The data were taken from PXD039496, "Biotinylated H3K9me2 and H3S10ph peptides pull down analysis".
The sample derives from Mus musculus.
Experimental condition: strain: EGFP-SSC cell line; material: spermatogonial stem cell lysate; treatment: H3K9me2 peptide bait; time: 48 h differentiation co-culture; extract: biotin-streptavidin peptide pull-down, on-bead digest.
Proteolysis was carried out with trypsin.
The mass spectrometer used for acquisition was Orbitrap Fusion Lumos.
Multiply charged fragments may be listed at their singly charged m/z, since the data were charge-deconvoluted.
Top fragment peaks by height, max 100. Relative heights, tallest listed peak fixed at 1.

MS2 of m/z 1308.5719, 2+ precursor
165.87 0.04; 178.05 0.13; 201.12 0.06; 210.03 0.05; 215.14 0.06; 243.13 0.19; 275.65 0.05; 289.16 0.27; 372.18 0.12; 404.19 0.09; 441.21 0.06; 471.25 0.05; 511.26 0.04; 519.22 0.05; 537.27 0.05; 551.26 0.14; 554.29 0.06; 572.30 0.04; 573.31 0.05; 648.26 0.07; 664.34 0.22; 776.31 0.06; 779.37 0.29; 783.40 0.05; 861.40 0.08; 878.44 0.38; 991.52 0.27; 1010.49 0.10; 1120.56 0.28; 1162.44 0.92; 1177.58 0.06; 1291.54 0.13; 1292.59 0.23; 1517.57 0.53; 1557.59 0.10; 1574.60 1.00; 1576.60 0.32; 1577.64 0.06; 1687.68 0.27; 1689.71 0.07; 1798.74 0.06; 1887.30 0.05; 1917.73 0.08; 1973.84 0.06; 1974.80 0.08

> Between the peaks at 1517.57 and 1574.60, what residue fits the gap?
The residue mass of glycine (G) is 57.02, which matches the gap of 57.03.

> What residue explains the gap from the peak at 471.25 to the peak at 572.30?
The step is 101.05; threonine (T) has residue mass 101.05 and matches it.

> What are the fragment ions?
289.16: y2
404.19: y3
519.22: y4
648.26: y5
776.31: y6
1162.44: y9
1517.57: y12
1574.60: y13
1687.68: y14
1973.84: y17
243.13: b2
372.18: b3
471.25: b4
572.30: b5
1557.59: y13-17
1798.74: y15-17
554.29: b5-18
783.40: b8-18
215.14: a2
201.12: int VT

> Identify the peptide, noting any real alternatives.
LEEVTAGTQLGPEEPC(+57.02)EQEDDNR (prob. 99%)

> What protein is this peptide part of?
DNA (cytosine-5)-methyltransferase 1 (Dnmt1, P13864), residues 217 to 239.

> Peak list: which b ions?
b2, b3, b4 and b5.

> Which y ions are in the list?
y2, y3, y4, y5, y6, y9, y12, y13, y14 and y17.

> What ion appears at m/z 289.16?
The peak at m/z 289.16 is assigned to y2, which represents the last 2 residues (NR), charge 1+.